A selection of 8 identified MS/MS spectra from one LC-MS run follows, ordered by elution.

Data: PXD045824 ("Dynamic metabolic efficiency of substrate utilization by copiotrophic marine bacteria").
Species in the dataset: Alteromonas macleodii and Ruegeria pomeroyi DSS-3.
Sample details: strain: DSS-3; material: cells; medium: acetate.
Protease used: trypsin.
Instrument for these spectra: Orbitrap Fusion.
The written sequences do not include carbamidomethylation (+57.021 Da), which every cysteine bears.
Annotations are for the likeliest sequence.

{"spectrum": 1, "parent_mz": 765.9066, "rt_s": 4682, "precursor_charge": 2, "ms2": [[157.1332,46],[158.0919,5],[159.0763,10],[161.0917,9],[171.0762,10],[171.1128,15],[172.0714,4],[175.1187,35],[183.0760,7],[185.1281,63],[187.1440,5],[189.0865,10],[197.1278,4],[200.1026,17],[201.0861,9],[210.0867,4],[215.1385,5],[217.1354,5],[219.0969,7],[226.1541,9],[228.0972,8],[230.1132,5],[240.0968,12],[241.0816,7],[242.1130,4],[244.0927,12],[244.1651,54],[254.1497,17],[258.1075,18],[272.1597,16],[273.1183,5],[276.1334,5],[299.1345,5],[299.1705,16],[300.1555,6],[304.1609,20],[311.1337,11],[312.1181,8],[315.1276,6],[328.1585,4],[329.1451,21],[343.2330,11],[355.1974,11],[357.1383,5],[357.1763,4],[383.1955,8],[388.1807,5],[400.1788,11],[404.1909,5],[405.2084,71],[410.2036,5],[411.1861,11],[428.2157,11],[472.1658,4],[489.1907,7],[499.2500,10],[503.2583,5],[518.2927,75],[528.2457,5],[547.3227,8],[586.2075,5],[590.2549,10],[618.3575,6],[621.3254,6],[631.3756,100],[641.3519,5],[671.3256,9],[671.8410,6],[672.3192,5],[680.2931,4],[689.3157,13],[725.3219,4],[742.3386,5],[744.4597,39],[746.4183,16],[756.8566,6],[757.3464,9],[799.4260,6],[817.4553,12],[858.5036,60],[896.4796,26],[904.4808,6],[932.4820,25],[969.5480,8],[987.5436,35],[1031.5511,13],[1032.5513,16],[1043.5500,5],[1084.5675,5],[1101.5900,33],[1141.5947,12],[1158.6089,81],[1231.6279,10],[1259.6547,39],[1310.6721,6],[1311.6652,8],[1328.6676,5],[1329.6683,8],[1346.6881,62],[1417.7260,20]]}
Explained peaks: y1 at 175.12 | y2 at 304.16 | y3 at 405.21 | y4 at 518.29 | y5 at 631.38 | y6 at 744.46 | y7 at 858.50 | y8 at 987.54 | y9 at 1101.59 | y10 at 1158.61 | y11 at 1259.65 | y12 at 1346.69 | y13 at 1417.73 | b2 at 185.13 | b3 at 272.16 | y1-NH3 at 158.09 | y3-NH3 at 388.18 | y9-NH3 at 1084.57 | y11-H2O^2 at 621.33 | y12-H2O at 1328.67 | y12-NH3 at 1329.67 | b3-H2O at 254.15 | b4-H2O at 355.20 | a2 at 157.13 | a3 at 244.17 | AS internal at 159.08 | ST-CO internal at 161.09 | ST-H2O internal at 171.08 | GN internal at 172.07 | LT-CO internal at 187.14 | ST internal at 189.09 | LT-H2O internal at 197.13 | LT internal at 215.14 | NE internal at 244.09 | TGN internal at 273.12 | ENI internal at 357.18
Candidate: IASTGNENILLTER
ID confidence: secure
Other candidates: none
Modified residues: none | Formula: C64H111N19O24 | Species: Ruegeria pomeroyi | Precursor neutral mass: 1529.799 Da | Residues whose order the peaks leave open: none

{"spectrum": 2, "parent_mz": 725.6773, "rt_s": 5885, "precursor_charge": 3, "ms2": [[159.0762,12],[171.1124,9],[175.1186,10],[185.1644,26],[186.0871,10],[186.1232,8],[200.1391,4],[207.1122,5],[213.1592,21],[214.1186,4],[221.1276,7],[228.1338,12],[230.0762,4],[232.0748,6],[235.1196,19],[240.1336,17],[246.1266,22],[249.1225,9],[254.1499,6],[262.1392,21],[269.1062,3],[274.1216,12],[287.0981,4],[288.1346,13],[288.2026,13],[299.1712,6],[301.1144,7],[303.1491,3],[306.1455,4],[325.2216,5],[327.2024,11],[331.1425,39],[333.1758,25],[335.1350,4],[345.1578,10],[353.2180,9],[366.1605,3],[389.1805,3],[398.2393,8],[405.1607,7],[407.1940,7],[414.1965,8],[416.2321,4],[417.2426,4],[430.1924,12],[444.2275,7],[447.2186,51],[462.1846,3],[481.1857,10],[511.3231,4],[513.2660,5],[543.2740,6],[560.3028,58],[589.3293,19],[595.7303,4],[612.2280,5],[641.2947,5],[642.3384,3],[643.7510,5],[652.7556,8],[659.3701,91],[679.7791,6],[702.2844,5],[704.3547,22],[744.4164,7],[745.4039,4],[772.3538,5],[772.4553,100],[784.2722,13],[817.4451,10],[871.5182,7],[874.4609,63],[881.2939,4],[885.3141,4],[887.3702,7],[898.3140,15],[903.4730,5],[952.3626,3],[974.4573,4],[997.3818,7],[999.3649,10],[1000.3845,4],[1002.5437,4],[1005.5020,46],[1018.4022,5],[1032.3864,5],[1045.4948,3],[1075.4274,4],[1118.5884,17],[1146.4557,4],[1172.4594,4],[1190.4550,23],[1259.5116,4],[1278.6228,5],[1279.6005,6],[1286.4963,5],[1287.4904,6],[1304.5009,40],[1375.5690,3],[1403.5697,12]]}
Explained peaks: y2 at 262.14 | y3 at 333.18 | y4 at 447.22 | y5 at 560.30 | y6 at 659.37 | y7 at 772.46 | y8 at 871.52 | b2 at 159.08 | b3 at 306.15 | b4 at 407.19 | b6 at 641.29 | b7 at 772.35 | b8 at 887.37 | b9 at 1018.40 | b10 at 1075.43 | b11 at 1190.46 | b11^2 at 595.73 | b12 at 1304.50 | b12^2 at 652.76 | b13 at 1403.57 | b13^2 at 702.28 | y4-NH3 at 430.19 | y5-NH3 at 543.27 | y6-NH3 at 642.34 | b3-H2O at 288.13 | b4-H2O at 389.18 | b9-H2O at 1000.38 | b11-H2O at 1172.46 | b12-H2O at 1286.50 | b12-NH3 at 1287.49 | b12-H2O^2 at 643.75 | a13 at 1375.57 | VI-CO internal at 185.16 | NA internal at 186.09 | NV-CO internal at 186.12 | IN-CO internal at 200.14 | VI internal at 213.16 | NV internal at 214.12 | FT-CO internal at 221.13 | IN internal at 228.13 | DN internal at 230.08 | PH internal at 235.12 | FT internal at 249.12 | HM internal at 269.11 | GDN internal at 287.10 | INA internal at 299.17 | NAD internal at 301.11 | NVI internal at 327.20 | PHM internal at 366.16 | VINA internal at 398.24 | INAD internal at 414.20 | PHMD internal at 481.19 | PHMDM internal at 612.23
Candidate: ASFTPHMDMGDNVIVINADK
ID confidence: secure
Other candidates: none
Modified residues: none | Formula: C93H147N25O31S2 | Species: Ruegeria pomeroyi | Precursor neutral mass: 2174.010 Da | Residues whose order the peaks leave open: A1-S2, P5-H6, D19-K20

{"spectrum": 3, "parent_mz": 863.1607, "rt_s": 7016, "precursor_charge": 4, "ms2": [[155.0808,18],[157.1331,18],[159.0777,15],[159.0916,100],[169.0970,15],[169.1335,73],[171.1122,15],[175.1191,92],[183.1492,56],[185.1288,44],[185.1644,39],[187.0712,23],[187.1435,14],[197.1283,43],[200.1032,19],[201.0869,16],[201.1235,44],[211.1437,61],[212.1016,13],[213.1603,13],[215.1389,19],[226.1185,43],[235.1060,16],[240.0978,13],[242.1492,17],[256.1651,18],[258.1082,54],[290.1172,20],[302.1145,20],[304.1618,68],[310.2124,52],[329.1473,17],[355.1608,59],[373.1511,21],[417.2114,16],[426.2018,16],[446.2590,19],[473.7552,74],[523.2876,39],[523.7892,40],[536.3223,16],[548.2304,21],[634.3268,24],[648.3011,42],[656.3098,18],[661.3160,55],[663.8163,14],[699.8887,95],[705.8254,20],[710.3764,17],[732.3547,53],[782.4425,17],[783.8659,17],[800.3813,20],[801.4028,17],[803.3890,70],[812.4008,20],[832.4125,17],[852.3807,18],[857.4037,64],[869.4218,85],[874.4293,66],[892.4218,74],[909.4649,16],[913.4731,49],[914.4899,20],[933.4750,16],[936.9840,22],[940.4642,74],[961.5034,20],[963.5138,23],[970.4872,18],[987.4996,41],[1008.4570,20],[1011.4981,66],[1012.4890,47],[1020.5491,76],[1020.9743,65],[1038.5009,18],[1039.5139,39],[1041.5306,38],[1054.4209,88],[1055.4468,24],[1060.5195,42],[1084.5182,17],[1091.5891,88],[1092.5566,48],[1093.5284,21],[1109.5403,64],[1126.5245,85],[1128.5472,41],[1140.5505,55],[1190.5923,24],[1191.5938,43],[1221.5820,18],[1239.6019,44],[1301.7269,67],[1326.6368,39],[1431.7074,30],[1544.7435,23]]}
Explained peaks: y1 at 175.12 | y2 at 304.16 | y4 at 548.23 | y5 at 661.32 | y6 at 732.35 | y7 at 803.39 | y8 at 874.43 | y9 at 987.50 | y20^2 at 1020.97 | b2 at 171.11 | b3 at 242.15 | b9 at 782.44 | b10 at 913.47 | y8-NH3 at 857.40 | y9-NH3 at 970.49 | y10-H2O at 1084.52
Candidate: IGAGVEALAMPQEAAPPSEPTGADSDLAAALEDER
ID confidence: probable
Other candidates: none
Modified residues: none | Formula: C145H233N39O56S | Species: Ruegeria pomeroyi | Precursor neutral mass: 3448.614 Da | Residues whose order the peaks leave open: I1-G2, G4-A9, P11-A15, P16-D26, E32-D33
Probable second peptide in the scan: ASMIALHGQEAWDAALAEQESIDAAGGVQESHR [z=4] - b2 at 159.08 | b3 at 290.12 | y5 at 656.31 | y7 at 812.40 | y8 at 869.42 | b9 at 909.46 | y9 at 940.46 | y10 at 1011.50 | b10 at 1038.50 | b11 at 1109.54 | y11 at 1126.52 | y12 at 1239.60 | y13 at 1326.64

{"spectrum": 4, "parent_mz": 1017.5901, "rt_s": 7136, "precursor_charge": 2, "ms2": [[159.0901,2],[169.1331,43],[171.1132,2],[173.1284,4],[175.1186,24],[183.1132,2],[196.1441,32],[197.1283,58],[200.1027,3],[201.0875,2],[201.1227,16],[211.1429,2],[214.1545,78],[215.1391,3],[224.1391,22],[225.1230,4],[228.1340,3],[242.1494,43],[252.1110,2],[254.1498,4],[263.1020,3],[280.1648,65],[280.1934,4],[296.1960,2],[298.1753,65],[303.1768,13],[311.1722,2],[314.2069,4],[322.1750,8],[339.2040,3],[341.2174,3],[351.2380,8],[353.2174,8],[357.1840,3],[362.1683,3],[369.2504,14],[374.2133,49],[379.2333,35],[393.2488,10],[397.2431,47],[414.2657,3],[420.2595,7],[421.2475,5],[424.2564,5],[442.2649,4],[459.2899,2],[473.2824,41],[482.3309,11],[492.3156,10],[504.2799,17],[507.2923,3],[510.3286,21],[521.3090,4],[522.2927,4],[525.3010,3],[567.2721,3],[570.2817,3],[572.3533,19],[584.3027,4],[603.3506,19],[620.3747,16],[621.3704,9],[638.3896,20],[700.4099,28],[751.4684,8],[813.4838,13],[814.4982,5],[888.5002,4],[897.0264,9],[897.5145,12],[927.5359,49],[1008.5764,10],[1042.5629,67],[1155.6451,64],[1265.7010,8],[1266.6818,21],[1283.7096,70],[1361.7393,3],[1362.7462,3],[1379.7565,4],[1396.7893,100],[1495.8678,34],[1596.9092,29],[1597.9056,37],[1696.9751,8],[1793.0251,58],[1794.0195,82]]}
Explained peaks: y1 at 175.12 | y2 at 303.18 | y3 at 374.21 | y4 at 473.28 | y5 at 572.35 | y6 at 700.41 | y7 at 813.48 | y8 at 927.54 | y9 at 1042.56 | y10 at 1155.65 | y11 at 1283.71 | y12 at 1396.79 | y13 at 1495.87 | y14 at 1596.91 | y16 at 1793.03 | y16^2 at 897.03 | b2 at 242.15 | b3 at 339.20 | b6 at 638.39 | b7 at 751.47 | y3-NH3 at 357.18 | y11-H2O at 1265.70 | y11-NH3 at 1266.68 | y12-NH3 at 1379.76 | y16-NH3^2 at 888.50 | b2-H2O at 224.14 | b2-NH3 at 225.12 | b3-NH3 at 322.18 | b4-H2O at 420.26 | b4-NH3 at 421.25 | b5-H2O at 521.31 | b5-NH3 at 522.29 | b6-H2O at 620.37 | a2 at 214.15 | prec-H2O^2 at 1008.58 | PV-CO internal at 169.13 | VA internal at 171.11 | VT-CO internal at 173.13 | VT-H2O internal at 183.11 | PV internal at 197.13 | AQ internal at 200.10 | VT internal at 201.12 | IP internal at 211.14 | NL internal at 228.13 | PVT-H2O internal at 280.16 | TVL-H2O internal at 296.20 | PVT internal at 298.18 | TVL internal at 314.21 | VLQ internal at 341.22 | PVTV internal at 397.24 | TVLQ internal at 442.26 | PVTVL internal at 510.33 | y14 isotope at 1597.91 | y16 isotope at 1794.02
Candidate: QIPVTVLQLDNLQVVAQR
ID confidence: secure
Other candidates: none
Modified residues: none | Formula: C90H156N26O27 | Species: Ruegeria pomeroyi | Precursor neutral mass: 2033.166 Da | Residues whose order the peaks leave open: Q1-I2

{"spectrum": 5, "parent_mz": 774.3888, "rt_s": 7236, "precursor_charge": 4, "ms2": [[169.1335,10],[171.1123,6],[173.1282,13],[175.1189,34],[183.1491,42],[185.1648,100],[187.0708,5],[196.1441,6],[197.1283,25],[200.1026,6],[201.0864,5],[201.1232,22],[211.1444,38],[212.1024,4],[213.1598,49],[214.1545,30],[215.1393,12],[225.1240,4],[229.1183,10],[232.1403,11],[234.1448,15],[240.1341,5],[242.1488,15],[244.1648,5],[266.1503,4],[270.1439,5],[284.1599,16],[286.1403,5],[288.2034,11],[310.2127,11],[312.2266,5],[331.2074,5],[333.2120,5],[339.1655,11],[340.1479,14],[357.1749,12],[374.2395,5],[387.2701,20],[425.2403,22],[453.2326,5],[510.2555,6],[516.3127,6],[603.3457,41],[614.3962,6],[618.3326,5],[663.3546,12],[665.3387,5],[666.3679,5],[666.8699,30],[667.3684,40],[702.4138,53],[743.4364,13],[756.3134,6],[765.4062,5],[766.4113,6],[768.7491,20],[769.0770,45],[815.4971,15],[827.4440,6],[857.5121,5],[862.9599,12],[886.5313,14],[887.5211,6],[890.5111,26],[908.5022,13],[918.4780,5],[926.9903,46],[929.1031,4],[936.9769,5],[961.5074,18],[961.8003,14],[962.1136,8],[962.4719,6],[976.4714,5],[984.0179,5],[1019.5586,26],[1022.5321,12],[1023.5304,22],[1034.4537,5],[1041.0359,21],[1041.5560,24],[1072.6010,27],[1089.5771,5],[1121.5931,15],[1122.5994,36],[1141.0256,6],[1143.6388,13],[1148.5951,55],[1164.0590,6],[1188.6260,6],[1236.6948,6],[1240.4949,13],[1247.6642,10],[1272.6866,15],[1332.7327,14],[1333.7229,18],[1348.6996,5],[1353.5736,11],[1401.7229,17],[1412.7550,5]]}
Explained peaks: y1 at 175.12 | y3 at 387.27 | y4 at 516.31 | y5 at 603.35 | y6 at 702.41 | y7 at 815.50 | y8 at 886.53 | y10 at 1072.60 | y11 at 1143.64 | y12 at 1272.69 | y13 at 1401.72 | y14^2 at 765.41 | y17^2 at 936.98 | y21^2 at 1164.06 | b2 at 213.16 | b3 at 312.23 | b18^2 at 976.47 | b10-NH3^2 at 510.26 | a2 at 185.16
Candidate: LVVAENAAHMADDDLKEEAGEAIVSELVR
ID confidence: secure
Other candidates: none
Modified residues: none | Formula: C131H216N36O48S | Species: Ruegeria pomeroyi | Precursor neutral mass: 3093.526 Da | Residues whose order the peaks leave open: L1-V2, A4-A8, H9-D12, D13-L15, G20-E21, L27-V28

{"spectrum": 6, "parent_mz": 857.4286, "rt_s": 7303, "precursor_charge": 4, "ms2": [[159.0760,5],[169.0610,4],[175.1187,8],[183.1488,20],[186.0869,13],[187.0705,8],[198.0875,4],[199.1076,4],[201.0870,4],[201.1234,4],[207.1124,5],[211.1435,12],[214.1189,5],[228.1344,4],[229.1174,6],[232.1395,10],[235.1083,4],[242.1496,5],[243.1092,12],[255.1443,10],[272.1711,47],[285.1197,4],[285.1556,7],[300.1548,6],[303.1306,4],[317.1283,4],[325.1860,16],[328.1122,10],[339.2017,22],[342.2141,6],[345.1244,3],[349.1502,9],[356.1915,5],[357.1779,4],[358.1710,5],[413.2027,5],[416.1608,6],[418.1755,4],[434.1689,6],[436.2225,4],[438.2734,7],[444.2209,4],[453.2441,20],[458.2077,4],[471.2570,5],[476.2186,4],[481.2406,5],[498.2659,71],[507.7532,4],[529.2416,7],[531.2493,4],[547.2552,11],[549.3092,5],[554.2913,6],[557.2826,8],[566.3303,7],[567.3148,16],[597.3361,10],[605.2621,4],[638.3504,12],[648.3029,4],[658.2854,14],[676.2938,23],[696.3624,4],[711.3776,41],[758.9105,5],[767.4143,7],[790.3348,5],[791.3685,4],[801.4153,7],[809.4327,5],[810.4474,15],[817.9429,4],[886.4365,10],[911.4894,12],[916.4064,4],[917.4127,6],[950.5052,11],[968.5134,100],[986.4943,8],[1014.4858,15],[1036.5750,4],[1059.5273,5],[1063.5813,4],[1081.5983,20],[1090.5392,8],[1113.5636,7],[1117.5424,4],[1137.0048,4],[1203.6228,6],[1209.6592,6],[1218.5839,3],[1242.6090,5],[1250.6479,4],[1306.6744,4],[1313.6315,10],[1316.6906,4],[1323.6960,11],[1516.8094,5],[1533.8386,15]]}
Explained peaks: y1 at 175.12 | y2 at 272.17 | y4 at 498.27 | y5 at 597.34 | y6 at 711.38 | y6^2 at 356.19 | y7 at 810.45 | y8 at 911.49 | y9 at 968.51 | y10 at 1081.60 | y11 at 1209.66 | y12 at 1323.70 | y14 at 1533.84 | y14^2 at 767.41 | y15^2 at 817.94 | b2 at 159.08 | b4 at 303.13 | b5 at 434.17 | b6 at 547.26 | b7 at 676.29 | b9 at 886.44 | b10 at 1014.49 | b11 at 1113.56 | b12 at 1242.61 | b13 at 1313.63 | y2-NH3 at 255.14 | y4-NH3 at 481.24 | y9-H2O at 950.51 | y10-H2O at 1063.58 | y12-NH3 at 1306.67 | y14-NH3 at 1516.81 | y14-NH3^2 at 758.91 | y15-NH3^2 at 809.43 | b3-H2O at 198.09 | b4-H2O at 285.12 | b5-H2O at 416.16 | b6-H2O at 529.24 | b7-H2O at 658.29 | a7 at 648.30 | a10 at 986.49 | PI-CO internal at 183.15 | GQ internal at 186.09 | TP internal at 199.11 | EA internal at 201.09 | TV internal at 201.12 | AY-CO internal at 207.11 | PI internal at 211.14 | VN internal at 214.12 | QV internal at 228.13 | VE internal at 229.12 | AY internal at 235.11 | IQ internal at 242.15 | NQ internal at 243.11 | VEA internal at 300.15 | GQM internal at 317.13 | PIN internal at 325.19 | PIQ internal at 339.20 | YGQ internal at 349.15 | QVE internal at 357.18 | GQMT internal at 418.18 | PIQV internal at 438.27 | PINQ internal at 453.24 | QMTP internal at 458.21 | PINQI internal at 566.33 | PIQVE internal at 567.31 | PIQVEA internal at 638.35
Candidate: ASGSMLEPIQVEAYGQMTPINQIGTVNVPEPR
ID confidence: secure
Other candidates: none
Modified residues: none | Formula: C148H240N40O49S2 | Species: Ruegeria pomeroyi | Precursor neutral mass: 3425.685 Da | Residues whose order the peaks leave open: A1-S2, G3-S4, P8-I9, Y14-M17, P19-I20, P29-E30

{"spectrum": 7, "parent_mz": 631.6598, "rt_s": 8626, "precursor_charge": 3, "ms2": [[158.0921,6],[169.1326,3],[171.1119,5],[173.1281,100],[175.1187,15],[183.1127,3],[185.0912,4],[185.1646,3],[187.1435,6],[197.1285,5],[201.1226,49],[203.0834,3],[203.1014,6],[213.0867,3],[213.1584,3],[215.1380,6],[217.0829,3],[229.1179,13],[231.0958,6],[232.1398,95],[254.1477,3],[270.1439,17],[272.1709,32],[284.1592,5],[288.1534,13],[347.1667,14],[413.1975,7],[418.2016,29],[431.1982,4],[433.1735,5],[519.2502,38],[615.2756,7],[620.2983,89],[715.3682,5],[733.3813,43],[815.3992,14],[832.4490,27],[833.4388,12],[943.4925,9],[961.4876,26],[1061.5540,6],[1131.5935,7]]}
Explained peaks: y1 at 175.12 | y2 at 232.14 | y3 at 347.17 | y4 at 418.20 | y5 at 519.25 | y6 at 620.30 | y7 at 733.38 | y8 at 832.45 | y9 at 961.49 | y11 at 1131.59 | b2 at 201.12 | b3 at 288.15 | y1-NH3 at 158.09 | y7-H2O at 715.37 | b2-H2O at 183.11 | b3-H2O at 270.14 | b8-H2O at 815.40 | a2 at 173.13 | AV internal at 171.11 | TT-H2O internal at 185.09 | VL-CO internal at 185.16 | LT-CO internal at 187.14 | LT-H2O internal at 197.13 | MA internal at 203.08 | TT internal at 203.10 | TE-H2O internal at 213.09 | VL internal at 213.16 | LT internal at 215.14 | VE internal at 229.12 | TE internal at 231.10 | TEMA internal at 433.17
Candidate: SLSLTEMAVEVLTTADGR
ID confidence: secure
Other candidates: none
Modified residues: none | Formula: C79H137N21O30S | Species: Ruegeria pomeroyi | Precursor neutral mass: 1891.958 Da | Residues whose order the peaks leave open: S1-L2, L4-M7, A8-V9

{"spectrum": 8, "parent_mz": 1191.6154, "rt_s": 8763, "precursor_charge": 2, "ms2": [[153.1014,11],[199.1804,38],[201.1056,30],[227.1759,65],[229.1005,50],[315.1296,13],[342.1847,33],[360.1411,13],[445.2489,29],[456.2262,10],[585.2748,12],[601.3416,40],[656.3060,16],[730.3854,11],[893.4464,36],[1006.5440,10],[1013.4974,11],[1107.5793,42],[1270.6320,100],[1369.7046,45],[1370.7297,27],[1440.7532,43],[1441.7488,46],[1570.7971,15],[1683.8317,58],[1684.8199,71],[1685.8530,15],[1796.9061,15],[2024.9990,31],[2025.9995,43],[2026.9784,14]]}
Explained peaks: y4 at 445.25 | y6 at 601.34 | y7 at 730.39 | y8 at 893.45 | y9 at 1006.54 | y10 at 1107.58 | y11 at 1270.63 | y12 at 1369.70 | y13 at 1440.75 | y15 at 1683.83 | y16 at 1796.91 | y18 at 2025.00 | b2 at 227.18 | b9 at 1013.50 | a2 at 199.18 | MP-CO internal at 201.11 | MP internal at 229.10 | NEA internal at 315.13 | LMP internal at 342.18 | MPM internal at 360.14 | PMIN internal at 456.23 | PMINEA internal at 656.31 | y13 isotope at 1441.75 | y18 isotope at 2026.00
Candidate: ILMPMINEAVYTLYEGVGNVR
ID confidence: secure
Other candidates: none
Modified residues: none | Formula: C107H172N26O31S2 | Species: Ruegeria pomeroyi | Precursor neutral mass: 2381.216 Da | Residues whose order the peaks leave open: P4-M5, N7-E8, G16-V17, G18-R21